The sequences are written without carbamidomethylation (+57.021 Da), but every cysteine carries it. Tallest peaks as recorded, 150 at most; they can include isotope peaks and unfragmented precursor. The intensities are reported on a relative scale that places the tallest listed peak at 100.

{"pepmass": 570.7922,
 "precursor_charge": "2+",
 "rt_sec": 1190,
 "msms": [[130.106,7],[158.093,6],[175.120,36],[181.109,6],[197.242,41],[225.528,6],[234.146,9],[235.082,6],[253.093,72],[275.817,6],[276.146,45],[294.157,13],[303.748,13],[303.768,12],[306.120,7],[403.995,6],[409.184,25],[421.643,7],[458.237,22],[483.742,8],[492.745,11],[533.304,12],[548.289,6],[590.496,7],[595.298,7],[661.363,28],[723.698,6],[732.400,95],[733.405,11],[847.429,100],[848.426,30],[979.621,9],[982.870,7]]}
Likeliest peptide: GVHDAQGTLSR, high
Modifications: none
Theoretical neutral mass: 1139.5683 Da
Explained intensity: 72%
Protein: Myelin basic protein (MBP, P83487)
Residues: 144-154
Organism: Equus caballus
Precursor neutral mass: 1139.570 Da
Stretches of unproven order: G1-V2, G7-S10
Peak identities:
175.12	y1 +R
533.30	y5
661.36	y6 +Q
732.40	y7 +A
847.43	y8 +D
492.75	y9²⁺ +H
294.16	b3 +GVH
409.18	b4 +D
483.74	b10²⁺
158.09	y1-NH3
276.15	b3-H2O
253.09	internal HD
733.41	y7 M+1
848.43	y8 M+1

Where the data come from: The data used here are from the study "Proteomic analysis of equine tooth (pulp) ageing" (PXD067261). Sample: Equus caballus. Sample conditions: material: dental pulp of cheek tooth; extract: guanidine hydrochloride extract. The proteins underwent trypsin digestion. Mass spectrometer used: Q Exactive HF.